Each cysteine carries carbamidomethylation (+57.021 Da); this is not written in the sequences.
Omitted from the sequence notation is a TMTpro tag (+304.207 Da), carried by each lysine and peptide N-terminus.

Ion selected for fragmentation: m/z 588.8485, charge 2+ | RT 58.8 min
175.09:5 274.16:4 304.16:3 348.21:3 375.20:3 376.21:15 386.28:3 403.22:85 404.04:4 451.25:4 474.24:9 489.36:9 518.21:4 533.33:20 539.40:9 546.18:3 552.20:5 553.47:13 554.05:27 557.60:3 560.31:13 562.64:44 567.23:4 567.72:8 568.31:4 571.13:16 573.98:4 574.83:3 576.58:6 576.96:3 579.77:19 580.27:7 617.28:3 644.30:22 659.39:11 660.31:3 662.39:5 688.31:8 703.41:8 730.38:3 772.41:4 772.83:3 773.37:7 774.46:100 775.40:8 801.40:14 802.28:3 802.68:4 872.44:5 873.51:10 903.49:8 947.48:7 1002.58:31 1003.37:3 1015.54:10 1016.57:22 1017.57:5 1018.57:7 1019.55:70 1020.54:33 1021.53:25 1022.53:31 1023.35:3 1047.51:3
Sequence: ALAVDVER
P(correct): 99%
Next best: -
Elemental formula: C45[13C]7H90N12[15N]2O16; Calculated mass: 1175.6835 Da; Share of listed intensity explained: 42%; Bonds covered: 7 of 7; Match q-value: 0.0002
Peak assignments: 175.09 y1, 304.16 y2, 348.21 a1, 376.21 b1, 403.22 y3, 404.04 y3 isotope, 489.36 b2, 518.21 y4, 560.31 b3, 579.77 prec-H2O++, 617.28 y5, 659.39 b4, 660.31 b4 isotope, 688.31 y6, 774.46 b5, 775.40 b5 isotope, 801.40 y7, 802.28 y7 isotope, 873.51 b6, 1002.58 b7

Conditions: Sample from Streptomyces formicae. The sample: material: whole-cell biomass; medium: SFM agar; time: 5 days growth. For digestion, trypsin was used. Instrument and fragmentation method: Orbitrap Eclipse, CID. Fragment masses are of low resolution, good to about 0.5 m/z.